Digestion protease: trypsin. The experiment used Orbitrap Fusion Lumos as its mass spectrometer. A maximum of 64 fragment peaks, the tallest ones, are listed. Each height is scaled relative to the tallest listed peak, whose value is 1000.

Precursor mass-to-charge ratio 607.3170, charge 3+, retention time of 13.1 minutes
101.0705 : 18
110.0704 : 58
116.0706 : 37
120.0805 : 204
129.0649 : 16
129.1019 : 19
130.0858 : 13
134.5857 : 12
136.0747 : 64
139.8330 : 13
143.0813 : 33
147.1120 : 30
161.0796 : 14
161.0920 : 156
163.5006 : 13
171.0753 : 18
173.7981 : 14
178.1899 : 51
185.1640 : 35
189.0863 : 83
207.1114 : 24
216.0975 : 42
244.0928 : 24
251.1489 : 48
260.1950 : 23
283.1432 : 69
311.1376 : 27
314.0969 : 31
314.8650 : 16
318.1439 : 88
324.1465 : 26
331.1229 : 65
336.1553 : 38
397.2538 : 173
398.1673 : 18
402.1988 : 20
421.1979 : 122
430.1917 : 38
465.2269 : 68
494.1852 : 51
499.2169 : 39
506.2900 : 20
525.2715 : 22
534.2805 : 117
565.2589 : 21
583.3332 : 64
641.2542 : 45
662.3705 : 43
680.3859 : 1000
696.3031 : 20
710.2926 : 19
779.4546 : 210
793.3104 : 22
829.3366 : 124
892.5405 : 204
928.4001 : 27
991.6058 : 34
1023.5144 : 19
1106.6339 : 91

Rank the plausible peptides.
TSFYSQDVLVPWHLK, 0.99

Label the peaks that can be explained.
147.1120 (y1 +K), 260.1950 (y2 +L), 397.2538 (y3 +H), 583.3332 (y4 +W), 680.3859 (y5 +P), 779.4546 (y6 +V), 892.5405 (y7 +L), 991.6058 (y8 +V), 1106.6339 (y9 +D), 189.0863 (b2 +TS), 336.1553 (b3 +F), 499.2169 (b4 +Y), 829.3366 (b7 +SQD), 928.4001 (b8 +V), 129.1019 (y1-18), 130.0858 (y1-17), 171.0753 (b2-18), 318.1439 (b3-18), 696.3031 (b6-18), 161.0920 (a2), 216.0975 (int SQ), 244.0928 (int QD), 251.1489 (int HL), 283.1432 (int FY-28), 311.1376 (int FY), 324.1465 (int WH), 331.1229 (int SQD), 398.1673 (int SFY), 421.1979 (int PWH), 430.1917 (int SQDV), 494.1852 (int YSQD), 534.2805 (int PWHL), 101.0705 (Q immonium), 110.0704 (H immonium), 120.0805 (F immonium), 136.0747 (Y immonium)

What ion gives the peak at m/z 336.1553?
The signal at m/z 336.1553 is annotated b3: the first 3 residues (TSF), charge 1+.

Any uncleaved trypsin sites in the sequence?
The peptide contains none.